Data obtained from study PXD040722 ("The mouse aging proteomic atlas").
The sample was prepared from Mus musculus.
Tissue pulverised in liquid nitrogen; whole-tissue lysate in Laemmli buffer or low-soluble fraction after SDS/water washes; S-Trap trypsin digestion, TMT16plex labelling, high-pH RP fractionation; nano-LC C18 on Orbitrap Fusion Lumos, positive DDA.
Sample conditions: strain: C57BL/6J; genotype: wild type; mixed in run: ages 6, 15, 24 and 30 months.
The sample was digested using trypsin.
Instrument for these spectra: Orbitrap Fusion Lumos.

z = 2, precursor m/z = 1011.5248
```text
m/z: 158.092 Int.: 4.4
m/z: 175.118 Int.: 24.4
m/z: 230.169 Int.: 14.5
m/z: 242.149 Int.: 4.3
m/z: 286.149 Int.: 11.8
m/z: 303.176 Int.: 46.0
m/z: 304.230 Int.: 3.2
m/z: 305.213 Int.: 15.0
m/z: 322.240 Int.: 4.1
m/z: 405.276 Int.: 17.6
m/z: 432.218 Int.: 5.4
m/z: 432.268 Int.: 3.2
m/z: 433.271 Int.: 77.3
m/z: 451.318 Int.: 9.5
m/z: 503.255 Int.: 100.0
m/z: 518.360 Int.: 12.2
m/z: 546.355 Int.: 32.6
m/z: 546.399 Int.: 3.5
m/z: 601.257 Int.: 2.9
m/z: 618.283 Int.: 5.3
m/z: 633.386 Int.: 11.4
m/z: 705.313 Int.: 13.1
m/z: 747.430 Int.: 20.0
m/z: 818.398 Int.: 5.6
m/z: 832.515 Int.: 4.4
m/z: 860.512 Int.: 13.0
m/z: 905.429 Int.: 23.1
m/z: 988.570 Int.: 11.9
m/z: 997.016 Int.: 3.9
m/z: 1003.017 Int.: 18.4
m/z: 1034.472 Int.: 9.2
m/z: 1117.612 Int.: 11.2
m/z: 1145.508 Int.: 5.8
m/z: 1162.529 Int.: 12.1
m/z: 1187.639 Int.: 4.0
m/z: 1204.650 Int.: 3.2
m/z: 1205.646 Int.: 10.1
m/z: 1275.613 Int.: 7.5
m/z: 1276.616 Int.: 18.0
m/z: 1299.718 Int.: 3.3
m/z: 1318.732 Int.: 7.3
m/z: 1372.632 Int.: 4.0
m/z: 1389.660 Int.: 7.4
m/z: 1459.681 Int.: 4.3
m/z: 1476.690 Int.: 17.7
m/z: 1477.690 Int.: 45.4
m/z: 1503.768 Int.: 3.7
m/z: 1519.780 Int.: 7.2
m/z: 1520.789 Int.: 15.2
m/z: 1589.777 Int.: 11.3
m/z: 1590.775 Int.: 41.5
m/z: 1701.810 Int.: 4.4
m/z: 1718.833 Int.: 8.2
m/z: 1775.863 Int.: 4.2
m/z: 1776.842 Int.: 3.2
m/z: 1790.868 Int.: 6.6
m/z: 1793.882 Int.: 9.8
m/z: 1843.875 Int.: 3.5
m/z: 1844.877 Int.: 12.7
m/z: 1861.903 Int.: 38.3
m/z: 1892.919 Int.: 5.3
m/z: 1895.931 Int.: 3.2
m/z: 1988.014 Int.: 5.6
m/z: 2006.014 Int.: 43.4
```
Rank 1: [+304.2071]-QISNLQQ[+0.9840]SISDAEQR [confident]
Mods: a TMTpro tag on the N-terminus and deamidation on Q7; Chemical formula: C77[13C]7H141N23[15N]2O32; Theoretical neutral mass: 2021.0350 Da; Error: +0.0 ppm; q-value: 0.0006; From protein: Keratin, type II cytoskeletal 1 (KRT1, P04264); Position in protein: 418-432
Peak identities: 175.118 (y1), 303.176 (y2), 432.218 (y3), 503.255 (y4), 618.283 (y5), 705.313 (y6), 818.398 (y7), 905.429 (y8), 1034.472 (y9), 1162.529 (y10), 1275.613 (y11), 1389.660 (y12), 1476.690 (y13), 1589.777 (y14), 433.271 (b1), 546.355 (b2), 633.386 (b3), 747.430 (b4), 860.512 (b5), 988.570 (b6), 1117.612 (b7), 1204.650 (b8), 1519.780 (b11), 158.092 (y1-NH3), 286.149 (y2-NH3), 601.257 (y5-NH3), 1145.508 (y10-NH3), 1372.632 (y12-NH3), 1299.718 (b9-H2O), 405.276 (a1), 518.360 (a2), 832.515 (a5), 1003.017 (precursor-NH3++), 242.149 (LQ internal), 305.213 (whole tag)